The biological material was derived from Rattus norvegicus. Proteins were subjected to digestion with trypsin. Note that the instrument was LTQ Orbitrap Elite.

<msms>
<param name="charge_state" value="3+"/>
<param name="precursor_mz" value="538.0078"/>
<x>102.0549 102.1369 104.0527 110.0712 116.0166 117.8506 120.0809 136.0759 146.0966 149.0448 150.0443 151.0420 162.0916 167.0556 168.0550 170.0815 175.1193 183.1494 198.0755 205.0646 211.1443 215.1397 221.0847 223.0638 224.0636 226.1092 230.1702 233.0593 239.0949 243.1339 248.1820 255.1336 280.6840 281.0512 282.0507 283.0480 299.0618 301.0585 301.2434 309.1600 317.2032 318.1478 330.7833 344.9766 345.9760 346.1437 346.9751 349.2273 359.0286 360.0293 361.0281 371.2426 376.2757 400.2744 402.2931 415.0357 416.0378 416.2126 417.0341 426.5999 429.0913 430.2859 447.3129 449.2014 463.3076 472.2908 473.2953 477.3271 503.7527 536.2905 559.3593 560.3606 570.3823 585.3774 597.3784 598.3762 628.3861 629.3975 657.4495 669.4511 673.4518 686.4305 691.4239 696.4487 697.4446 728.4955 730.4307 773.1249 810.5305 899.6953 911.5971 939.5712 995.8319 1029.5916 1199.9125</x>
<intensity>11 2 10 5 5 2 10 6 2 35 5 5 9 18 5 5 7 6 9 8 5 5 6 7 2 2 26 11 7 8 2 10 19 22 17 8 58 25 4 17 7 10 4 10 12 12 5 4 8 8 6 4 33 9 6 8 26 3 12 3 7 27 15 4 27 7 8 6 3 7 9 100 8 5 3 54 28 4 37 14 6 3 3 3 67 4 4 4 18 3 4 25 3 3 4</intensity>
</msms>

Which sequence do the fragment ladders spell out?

For the precursor at m/z 538.0078 in charge state 3+, the neutral mass is 1611.002 Da.

For the y series, read from the C-terminus and start from water plus a proton (19.018):
y1 376.2757: +357.2579 = K(+229.16)
y2 463.3076: +87.0319 = S
y3 560.3606: +97.0530 = P
Delta mass, final y ion to intact peptide (MH+): 1051.65 = unidentified residues

b series, N-terminal end first, starting from the mass of a proton (1.007):
b1 317.2032: +316.1959 = S with the terminal +229.16
b2 430.2859: +113.0827 = L/I
b4 598.3762: +168.0903 = perhaps A + P (order unknown)
b5 697.4446: +99.0684 = V
b6 810.5305: +113.0859 = L/I
b7 939.5712: +129.0407 = E

Across the two ladders, b 939.5712 to the complement of y 560.3606: 113.08 = L/I

What the steps support is (tmt)-SL[168.0903 Da]VLELPSK(tmt); they leave the rest open. Read L as L or I.

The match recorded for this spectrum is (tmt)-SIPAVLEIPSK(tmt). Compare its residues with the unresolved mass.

168.0903 = PA (calculated 168.090)
Peptide mass: 1611.001 Da (calculated).

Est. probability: 0.99
Fragment annotation: 102.0549 = imm(E) | 230.1702 = tag ion | 280.6840 = y3^2 | 317.2032 = b1 | 376.2757 = y1 | 402.2931 = a2 | 430.2859 = b2 | 463.3076 = y2 | 560.3606 = y3 | 570.3823 = a4 | 598.3762 = b4 | 669.4511 = a5 | 697.4446 = b5 | 810.5305 = b6 | 939.5712 = b7